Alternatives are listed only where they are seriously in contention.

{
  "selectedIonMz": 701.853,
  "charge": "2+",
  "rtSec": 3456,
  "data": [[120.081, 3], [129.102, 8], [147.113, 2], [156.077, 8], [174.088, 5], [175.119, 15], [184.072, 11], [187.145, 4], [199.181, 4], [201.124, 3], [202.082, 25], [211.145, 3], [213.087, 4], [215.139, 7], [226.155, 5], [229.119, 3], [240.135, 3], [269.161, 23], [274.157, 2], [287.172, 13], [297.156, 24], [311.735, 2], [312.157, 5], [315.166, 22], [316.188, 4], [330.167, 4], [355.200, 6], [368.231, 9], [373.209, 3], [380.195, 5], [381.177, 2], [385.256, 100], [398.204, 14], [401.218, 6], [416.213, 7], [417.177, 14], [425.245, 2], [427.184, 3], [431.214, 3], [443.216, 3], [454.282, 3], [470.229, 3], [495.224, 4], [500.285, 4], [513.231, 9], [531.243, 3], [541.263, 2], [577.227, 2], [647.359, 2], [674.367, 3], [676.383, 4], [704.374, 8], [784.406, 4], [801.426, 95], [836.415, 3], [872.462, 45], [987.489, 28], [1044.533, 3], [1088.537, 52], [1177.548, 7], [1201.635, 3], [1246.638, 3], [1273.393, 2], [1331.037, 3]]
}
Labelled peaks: Imm-F (120.081), a2+ (174.088), y1+ (175.119), b2-H2O+ (184.072), internal-TI-CO (187.145), b2+ (202.082), internal-PL (211.145), internal-DP (213.087), internal-TI (215.139), a3+ (287.172), b3-H2O+ (297.156), internal-ITD-H2O (312.157), b3+ (315.166), internal-TIT (316.188), internal-ITD (330.167), y3-NH3+ (368.231), y3+ (385.256), b4-H2O+ (398.204), y7++ (401.218), b4+ (416.213), internal-PGFD (417.177), internal-TITD (431.214), y4+ (500.285), b5-H2O+ (513.231), b5+ (531.243), y6+ (704.374), y7-NH3+ (784.406), y7+ (801.426), y8+ (872.462), y9+ (987.489), y10+ (1088.537)
Proposed peptide: (carb)-GTITDAPGFDPLR
Match probability: 0.99
PTMs: carbamylation on the N-terminus
Bond coverage: 9 of 12
Protein match: Annexin A11 (ANXA11, P50995)
Species: Homo sapiens
Observed mass: 1401.691 Da

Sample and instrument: Source species: Homo sapiens. Sample details: clinical group: histologically normal; time: adult; material: monocytes; extract: basic reversed-phase peptide fractionation; method: basic reversed-phase fractionation, LTQ Orbitrap Elite; fraction: 07. Proteolysis was carried out with trypsin. Peptide fragmentation: HCD.